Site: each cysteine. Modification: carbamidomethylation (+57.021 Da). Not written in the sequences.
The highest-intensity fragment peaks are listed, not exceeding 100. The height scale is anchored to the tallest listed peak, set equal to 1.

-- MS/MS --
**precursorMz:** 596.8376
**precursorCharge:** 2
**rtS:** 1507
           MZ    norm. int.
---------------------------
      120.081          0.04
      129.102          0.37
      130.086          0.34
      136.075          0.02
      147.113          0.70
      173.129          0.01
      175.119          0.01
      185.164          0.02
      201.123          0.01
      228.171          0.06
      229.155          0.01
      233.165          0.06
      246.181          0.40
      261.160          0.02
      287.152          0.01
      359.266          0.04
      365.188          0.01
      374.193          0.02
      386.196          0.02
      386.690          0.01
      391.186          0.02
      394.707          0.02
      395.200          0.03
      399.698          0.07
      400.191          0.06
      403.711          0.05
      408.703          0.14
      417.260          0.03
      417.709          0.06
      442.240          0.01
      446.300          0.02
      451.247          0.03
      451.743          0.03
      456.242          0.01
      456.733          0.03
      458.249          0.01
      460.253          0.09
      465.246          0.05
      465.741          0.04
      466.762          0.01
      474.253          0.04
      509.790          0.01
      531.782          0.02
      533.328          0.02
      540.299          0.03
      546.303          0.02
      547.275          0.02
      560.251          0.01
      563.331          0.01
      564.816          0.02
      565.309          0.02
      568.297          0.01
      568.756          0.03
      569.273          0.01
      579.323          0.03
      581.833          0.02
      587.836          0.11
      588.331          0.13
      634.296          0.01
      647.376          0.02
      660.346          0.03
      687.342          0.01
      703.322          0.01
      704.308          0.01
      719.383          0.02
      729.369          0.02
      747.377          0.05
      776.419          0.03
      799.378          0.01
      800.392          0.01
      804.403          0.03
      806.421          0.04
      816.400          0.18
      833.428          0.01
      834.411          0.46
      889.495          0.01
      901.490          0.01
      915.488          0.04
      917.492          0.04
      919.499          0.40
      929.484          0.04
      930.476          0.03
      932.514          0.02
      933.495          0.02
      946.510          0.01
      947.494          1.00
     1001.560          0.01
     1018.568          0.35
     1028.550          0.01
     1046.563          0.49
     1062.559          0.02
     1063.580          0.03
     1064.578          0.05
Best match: LFRENSSLVK
P(correct): 0.99
Modified residues: none; Elemental formula: C53H89N15O16; Precursor error: -0.4 ppm; Share of listed intensity explained: 85%; Stretches of unproven order: none
Annotated peaks: 147.113 is y1, 246.181 is y2, 359.266 is y3, 446.300 is y4, 533.328 is y5, 647.376 is y6, 776.419 is y7, 932.514 is y8, 466.762 is y8²⁺, 540.299 is y9²⁺, 261.160 is b2, 417.260 is b3, 546.303 is b4, 660.346 is b5, 747.377 is b6, 374.193 is b6²⁺, 834.411 is b7, 417.709 is b7²⁺, 947.494 is b8, 474.253 is b8²⁺, 1046.563 is b9, 129.102 is y1-H2O, 130.086 is y1-NH3, 228.171 is y2-H2O, 229.155 is y2-NH3, 915.488 is y8-NH3, 458.249 is y8-NH3²⁺, 1062.559 is y9-NH3, 531.782 is y9-NH3²⁺, 729.369 is b6-H2O, 365.188 is b6-H2O²⁺, 816.400 is b7-H2O, 408.703 is b7-H2O²⁺, 929.484 is b8-H2O, 930.476 is b8-NH3, 465.246 is b8-H2O²⁺, 465.741 is b8-NH3²⁺, 1028.550 is b9-H2O, 233.165 is a2, 719.383 is a6, 806.421 is a7, 919.499 is a8, 1018.568 is a9, 587.836 is p-H2O²⁺, 173.129 is internal SL-CO, 201.123 is internal SL, 400.191 is internal REN, 120.081 is Imm-F

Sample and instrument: Experimental condition: run type: standard. The fragmentation method was HCD. The sample consists of synthetic peptides.